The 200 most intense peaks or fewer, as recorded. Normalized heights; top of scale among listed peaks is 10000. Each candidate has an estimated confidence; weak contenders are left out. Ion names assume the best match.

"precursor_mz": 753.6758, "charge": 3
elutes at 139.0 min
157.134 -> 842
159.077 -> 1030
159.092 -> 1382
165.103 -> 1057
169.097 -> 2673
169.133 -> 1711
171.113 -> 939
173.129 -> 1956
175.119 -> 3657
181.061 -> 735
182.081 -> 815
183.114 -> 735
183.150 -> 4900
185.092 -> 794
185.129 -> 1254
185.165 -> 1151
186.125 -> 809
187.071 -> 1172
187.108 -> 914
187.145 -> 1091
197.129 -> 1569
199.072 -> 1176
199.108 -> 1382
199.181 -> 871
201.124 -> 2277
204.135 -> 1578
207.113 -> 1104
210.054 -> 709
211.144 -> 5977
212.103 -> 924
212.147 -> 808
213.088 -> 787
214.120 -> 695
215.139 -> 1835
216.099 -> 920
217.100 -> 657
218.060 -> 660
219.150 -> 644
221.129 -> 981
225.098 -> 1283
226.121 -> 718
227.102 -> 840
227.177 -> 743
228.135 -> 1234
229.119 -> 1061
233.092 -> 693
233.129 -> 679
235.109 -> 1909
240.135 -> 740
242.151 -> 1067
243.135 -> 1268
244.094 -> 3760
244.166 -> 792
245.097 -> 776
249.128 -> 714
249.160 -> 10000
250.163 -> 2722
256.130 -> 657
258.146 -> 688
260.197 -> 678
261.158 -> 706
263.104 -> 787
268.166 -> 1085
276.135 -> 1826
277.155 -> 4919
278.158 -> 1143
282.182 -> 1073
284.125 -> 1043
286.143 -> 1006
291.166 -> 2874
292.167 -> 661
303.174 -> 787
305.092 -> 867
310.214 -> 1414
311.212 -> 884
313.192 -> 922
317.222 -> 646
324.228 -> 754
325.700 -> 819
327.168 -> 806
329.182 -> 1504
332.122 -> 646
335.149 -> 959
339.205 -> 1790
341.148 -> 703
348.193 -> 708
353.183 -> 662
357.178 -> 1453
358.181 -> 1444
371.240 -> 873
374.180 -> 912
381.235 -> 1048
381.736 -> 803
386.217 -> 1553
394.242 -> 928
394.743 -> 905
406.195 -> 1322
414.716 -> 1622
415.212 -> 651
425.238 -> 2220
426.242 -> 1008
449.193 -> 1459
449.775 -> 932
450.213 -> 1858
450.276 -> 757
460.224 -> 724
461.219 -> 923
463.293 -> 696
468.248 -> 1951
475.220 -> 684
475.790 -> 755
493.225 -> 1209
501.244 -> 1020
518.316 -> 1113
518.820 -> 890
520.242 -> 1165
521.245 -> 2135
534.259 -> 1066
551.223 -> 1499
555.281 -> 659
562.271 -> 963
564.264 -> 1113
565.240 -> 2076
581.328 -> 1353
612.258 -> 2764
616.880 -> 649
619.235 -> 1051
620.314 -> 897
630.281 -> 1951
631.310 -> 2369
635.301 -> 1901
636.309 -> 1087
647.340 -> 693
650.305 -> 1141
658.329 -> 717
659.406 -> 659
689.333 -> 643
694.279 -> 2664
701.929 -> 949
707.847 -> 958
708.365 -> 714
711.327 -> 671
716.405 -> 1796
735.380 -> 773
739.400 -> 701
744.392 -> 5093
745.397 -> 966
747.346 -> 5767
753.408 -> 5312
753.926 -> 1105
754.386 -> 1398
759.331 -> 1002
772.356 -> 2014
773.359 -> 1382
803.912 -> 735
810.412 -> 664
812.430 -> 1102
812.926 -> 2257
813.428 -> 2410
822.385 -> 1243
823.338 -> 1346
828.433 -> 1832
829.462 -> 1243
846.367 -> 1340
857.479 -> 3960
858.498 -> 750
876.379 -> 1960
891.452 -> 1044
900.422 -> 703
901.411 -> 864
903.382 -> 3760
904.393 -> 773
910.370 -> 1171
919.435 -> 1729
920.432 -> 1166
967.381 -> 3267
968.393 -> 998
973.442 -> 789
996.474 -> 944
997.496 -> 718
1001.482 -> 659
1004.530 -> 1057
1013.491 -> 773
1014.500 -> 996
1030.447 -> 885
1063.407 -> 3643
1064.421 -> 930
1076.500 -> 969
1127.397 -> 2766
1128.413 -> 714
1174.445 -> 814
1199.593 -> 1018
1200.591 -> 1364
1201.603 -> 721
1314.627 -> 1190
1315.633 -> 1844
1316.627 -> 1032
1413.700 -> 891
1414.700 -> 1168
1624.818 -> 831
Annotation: 175.119: y1, 183.150: a2, 211.144: b2, 212.147: b2 iso1, 242.151: int IGA, 268.166: int PIG, 303.174: y2, 305.092: int C(cam)GS, 324.228: b3, 339.205: int PIGA, 386.217: y3-64, 406.195: int EYL, 450.213: y3, 468.248: int PIGAE, 501.244: y4-64, 565.240: y4, 581.328: b6, 619.235: y10-18^2+, 630.281: y5-64, 631.310: int PIGAEY, 694.279: y5, 744.392: b7, 745.397: b7 iso1, 759.331: y6-64, 823.338: y6, 857.479: b8, 903.382: y8-64, 910.370: y7, 967.381: y8, 1004.530: b9, 1063.407: y9-64, 1127.397: y9
Proposed sequence: LPIGAEYLFQC(cam)GSEEDM(ox)QR
Probability correct: 99%
Modifications: carbamidomethylation on C11 and oxidation on M17 | Formula: C96H147N25O34S2 | Mass error: +3.2 ppm | Intensity explained: 25% | Bonds covered: 15 of 18 | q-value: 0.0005 | Organism: Caenorhabditis elegans | Measured neutral mass: 2258.006 Da | Residues whose order the peaks leave open: L1-P2, G4-E6

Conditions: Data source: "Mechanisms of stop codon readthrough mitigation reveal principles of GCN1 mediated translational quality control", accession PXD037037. The study covers Caenorhabditis elegans and Homo sapiens. The digesting enzyme was trypsin. Fragmentation by HCD; spectra measured on Q Exactive HF.